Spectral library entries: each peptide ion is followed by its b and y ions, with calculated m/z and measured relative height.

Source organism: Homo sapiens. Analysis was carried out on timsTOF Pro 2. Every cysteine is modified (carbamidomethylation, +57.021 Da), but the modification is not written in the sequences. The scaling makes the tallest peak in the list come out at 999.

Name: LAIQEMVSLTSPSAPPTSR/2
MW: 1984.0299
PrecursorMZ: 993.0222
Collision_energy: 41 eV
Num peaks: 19
363.199 650 y3
426.271 481 b4
555.314 519 b5
557.304 999 y5
628.341 104 y6
686.354 556 b6
785.423 226 b7
812.426 886 y8
872.455 584 b8
899.458 217 y9
985.539 273 b9
1000.506 688 y10
1086.586 113 b10
1113.590 763 y11
1173.618 226 b11
1200.622 405 y12
1299.690 443 y13
1357.703 94 b13
1428.740 405 b14

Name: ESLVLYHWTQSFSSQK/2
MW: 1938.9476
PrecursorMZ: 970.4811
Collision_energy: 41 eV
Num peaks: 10
429.234 392 b4
449.235 999 y4
542.318 343 b5
705.382 108 b6
811.394 401 y7
842.441 421 b7
912.442 421 y8
1098.521 764 y9
1235.580 225 y10
1511.728 450 y12

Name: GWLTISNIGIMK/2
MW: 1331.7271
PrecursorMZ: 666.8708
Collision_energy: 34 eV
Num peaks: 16
244.108 349 b2
278.153 254 y2
357.192 291 b3
448.259 291 y4
458.240 322 b4
561.343 449 y5
571.324 317 b5
658.356 270 b6
675.386 375 y6
762.418 513 y7
772.399 322 b7
875.502 999 y8
942.504 238 b9
976.550 370 y9
1055.588 243 b10
1089.634 693 y10

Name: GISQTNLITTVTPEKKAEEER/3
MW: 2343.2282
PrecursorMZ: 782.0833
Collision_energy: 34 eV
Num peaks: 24
258.145 423 b3
317.146 368 y5^2
386.203 284 b4
487.251 458 b5
558.288 416 y9^2
601.294 90 b6
608.812 493 y10^2
658.346 69 y11^2
714.378 354 b7
759.394 839 y13^2
761.379 624 y6
815.936 458 y14^2
827.462 208 b8
872.478 298 y15^2
929.499 631 y16^2
980.023 999 y17^2
1021.044 590 b19^2
1044.053 270 y18^2
1087.569 361 y19^2
1115.569 326 y9
1216.617 153 y10
1416.733 69 y12
1517.781 201 y13
1630.865 298 y14

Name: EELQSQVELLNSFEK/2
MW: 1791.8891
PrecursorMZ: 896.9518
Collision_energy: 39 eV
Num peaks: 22
259.092 282 b2
372.177 408 b3
423.224 387 y3
500.235 696 b4
510.256 628 y4
587.267 136 b5
624.299 690 y5
715.326 272 b6
737.383 633 y6
814.394 335 b7
850.467 999 y7
943.437 241 b8
979.509 759 y8
1056.521 173 b9
1078.578 282 y9
1169.605 261 b10
1206.636 246 y10
1283.648 309 b11
1293.668 555 y11
1370.680 146 b12
1421.727 303 y12
1534.811 167 y13

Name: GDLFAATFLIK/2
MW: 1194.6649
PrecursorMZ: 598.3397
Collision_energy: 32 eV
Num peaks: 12
286.140 225 b3
373.281 240 y3
433.208 146 b4
504.245 110 b5
520.349 24 y4
575.282 128 b6
621.397 207 y5
676.330 26 b7
692.434 337 y6
763.471 999 y7
910.540 304 y8
936.483 93 b9